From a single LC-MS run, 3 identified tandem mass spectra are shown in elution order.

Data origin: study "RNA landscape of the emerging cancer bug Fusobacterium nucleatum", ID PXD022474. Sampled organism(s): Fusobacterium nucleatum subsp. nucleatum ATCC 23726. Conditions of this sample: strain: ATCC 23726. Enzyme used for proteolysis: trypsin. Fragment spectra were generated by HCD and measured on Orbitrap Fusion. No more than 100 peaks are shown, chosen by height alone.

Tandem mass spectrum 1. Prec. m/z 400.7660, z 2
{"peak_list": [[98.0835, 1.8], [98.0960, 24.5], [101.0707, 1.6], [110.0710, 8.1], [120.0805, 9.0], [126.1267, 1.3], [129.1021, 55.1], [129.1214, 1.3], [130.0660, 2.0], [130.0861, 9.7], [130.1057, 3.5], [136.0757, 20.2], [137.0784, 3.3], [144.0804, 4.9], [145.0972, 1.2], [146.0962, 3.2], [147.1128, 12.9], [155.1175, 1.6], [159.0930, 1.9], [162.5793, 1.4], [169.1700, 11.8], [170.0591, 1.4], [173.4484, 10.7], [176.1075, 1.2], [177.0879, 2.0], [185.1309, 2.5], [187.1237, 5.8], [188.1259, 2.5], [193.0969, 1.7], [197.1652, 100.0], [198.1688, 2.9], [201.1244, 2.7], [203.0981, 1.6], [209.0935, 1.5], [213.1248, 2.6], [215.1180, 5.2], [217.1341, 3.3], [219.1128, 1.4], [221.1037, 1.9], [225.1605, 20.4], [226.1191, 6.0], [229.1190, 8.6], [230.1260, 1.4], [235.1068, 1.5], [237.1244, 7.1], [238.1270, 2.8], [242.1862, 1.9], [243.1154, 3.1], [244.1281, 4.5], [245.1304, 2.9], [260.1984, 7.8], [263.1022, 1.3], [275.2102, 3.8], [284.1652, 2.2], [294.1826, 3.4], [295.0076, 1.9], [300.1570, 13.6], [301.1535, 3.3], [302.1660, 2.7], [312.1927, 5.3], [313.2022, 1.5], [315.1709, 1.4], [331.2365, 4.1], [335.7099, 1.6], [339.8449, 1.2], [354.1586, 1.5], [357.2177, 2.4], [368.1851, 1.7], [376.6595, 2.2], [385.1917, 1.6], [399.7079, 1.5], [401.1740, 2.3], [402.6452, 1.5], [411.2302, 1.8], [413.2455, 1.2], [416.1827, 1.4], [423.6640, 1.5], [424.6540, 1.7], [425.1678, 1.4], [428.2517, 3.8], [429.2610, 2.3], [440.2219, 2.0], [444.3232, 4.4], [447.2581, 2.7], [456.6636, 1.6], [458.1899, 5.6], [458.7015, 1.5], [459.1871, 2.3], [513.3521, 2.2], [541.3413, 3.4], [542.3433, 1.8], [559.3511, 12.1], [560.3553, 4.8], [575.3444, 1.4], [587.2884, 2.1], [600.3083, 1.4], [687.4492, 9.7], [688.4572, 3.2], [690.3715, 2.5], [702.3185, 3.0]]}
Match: IKDLALK (98%)
Mass error: +0.9 ppm; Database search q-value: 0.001; Protein's organism: Fusobacterium nucleatum; Order not fixed by the main ion series: none
Fragment annotation: [(129.1021, "y1-H2O"), (225.1605, "b2-NH3"), (147.1128, "y1"), (559.3511, "y5"), (130.0861, "y1-NH3"), (687.4492, "y6"), (260.1984, "y2"), (560.3553, "y5 M+1"), (444.3232, "y4"), (331.2365, "y3"), (541.3413, "b5"), (688.4572, "y6 M+1"), (357.2177, "b3"), (242.1862, "b2"), (542.3433, "b5 M+1"), (335.7099, "y6-NH3++")]

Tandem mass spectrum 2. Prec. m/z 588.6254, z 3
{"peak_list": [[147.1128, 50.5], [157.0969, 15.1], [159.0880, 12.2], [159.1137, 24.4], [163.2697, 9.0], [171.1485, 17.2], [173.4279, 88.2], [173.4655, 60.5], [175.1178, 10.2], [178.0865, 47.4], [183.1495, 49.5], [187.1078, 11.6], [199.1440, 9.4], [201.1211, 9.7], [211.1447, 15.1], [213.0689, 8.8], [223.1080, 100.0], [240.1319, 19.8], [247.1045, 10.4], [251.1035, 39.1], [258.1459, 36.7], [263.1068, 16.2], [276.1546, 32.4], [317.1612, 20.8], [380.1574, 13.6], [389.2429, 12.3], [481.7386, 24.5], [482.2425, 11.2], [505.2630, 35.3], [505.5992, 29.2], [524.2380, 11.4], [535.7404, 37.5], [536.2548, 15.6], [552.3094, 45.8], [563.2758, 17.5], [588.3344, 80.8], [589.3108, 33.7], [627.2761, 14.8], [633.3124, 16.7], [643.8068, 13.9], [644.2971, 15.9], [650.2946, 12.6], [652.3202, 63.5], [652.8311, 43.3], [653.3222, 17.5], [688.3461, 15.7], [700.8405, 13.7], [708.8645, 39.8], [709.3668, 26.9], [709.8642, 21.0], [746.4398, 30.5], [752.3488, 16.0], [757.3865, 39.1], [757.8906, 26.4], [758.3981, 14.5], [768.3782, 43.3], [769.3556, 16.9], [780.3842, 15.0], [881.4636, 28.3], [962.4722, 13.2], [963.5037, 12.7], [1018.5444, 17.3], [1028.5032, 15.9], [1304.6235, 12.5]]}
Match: YSPLGNNHLTDYLEK (99%)
Mass error: +1.0 ppm; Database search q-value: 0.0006; Protein's organism: Fusobacterium nucleatum; Order not fixed by the main ion series: Y1-S2, G5-H8, T10-D11
Fragment annotation: [(223.1080, "a2"), (652.3202, "y11++"), (147.1128, "y1"), (552.3094, "y4"), (768.3782, "y6"), (708.8645, "y12++"), (251.1035, "b2"), (757.3865, "y13++"), (258.1459, "y2-H2O"), (505.2630, "y13+++"), (276.1546, "y2"), (505.5992, "y13+++ M+1"), (881.4636, "y7"), (709.3668, "y12++ M+1"), (757.8906, "y13++ M+1"), (709.8642, "y12++ M+2"), (633.3124, "int(PLGNNH)"), (758.3981, "y13++ M+2"), (643.8068, "y11-NH3++"), (650.2946, "y5-NH3"), (389.2429, "y3")]

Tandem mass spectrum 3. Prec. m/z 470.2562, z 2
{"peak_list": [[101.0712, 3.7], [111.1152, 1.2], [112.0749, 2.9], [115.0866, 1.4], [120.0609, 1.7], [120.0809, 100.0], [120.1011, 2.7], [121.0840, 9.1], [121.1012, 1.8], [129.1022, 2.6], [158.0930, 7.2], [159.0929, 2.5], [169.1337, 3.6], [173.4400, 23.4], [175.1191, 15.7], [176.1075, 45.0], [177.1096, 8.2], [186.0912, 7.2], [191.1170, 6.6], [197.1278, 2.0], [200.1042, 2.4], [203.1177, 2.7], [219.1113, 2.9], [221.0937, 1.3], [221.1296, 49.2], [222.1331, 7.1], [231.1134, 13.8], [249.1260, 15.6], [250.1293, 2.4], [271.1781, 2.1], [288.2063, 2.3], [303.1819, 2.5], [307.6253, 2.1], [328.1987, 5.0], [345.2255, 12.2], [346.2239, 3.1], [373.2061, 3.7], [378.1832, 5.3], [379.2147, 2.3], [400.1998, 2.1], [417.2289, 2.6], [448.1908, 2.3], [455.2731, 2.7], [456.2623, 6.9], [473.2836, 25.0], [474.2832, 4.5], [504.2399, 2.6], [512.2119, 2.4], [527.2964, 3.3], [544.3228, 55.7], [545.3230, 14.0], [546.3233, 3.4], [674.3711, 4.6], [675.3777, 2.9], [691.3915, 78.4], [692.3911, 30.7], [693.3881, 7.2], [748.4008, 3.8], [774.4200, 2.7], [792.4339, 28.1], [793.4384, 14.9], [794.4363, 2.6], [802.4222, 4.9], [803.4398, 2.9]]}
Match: FTFAQGLR (99%)
Mass error: +0.5 ppm; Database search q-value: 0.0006; Protein's organism: Fusobacterium nucleatum; Order not fixed by the main ion series: none
Fragment annotation: [(120.0809, "immonium F"), (691.3915, "y6"), (544.3228, "y5"), (221.1296, "a2"), (692.3911, "y6 M+1"), (792.4339, "y7"), (473.2836, "y4"), (175.1191, "y1"), (249.1260, "b2"), (793.4384, "y7 M+1"), (545.3230, "y5 M+1"), (231.1134, "b2-H2O"), (345.2255, "y3"), (121.0840, "immonium F M+1"), (693.3881, "y6 M+2"), (158.0930, "y1-NH3"), (222.1331, "a2 M+1"), (456.2623, "y4-NH3"), (191.1170, "int(FA-CO)"), (378.1832, "b3-H2O"), (328.1987, "y3-NH3"), (674.3711, "y6-NH3"), (474.2832, "y4 M+1"), (101.0712, "immonium Q"), (546.3233, "y5 M+2"), (527.2964, "y5-NH3"), (219.1113, "int(FA)"), (675.3777, "y6-NH3 M+1"), (774.4200, "y7-H2O"), (455.2731, "y4-H2O"), (794.4363, "y7 M+2"), (250.1293, "b2 M+1"), (200.1042, "int(AQ)"), (288.2063, "y2"), (271.1781, "y2-NH3")]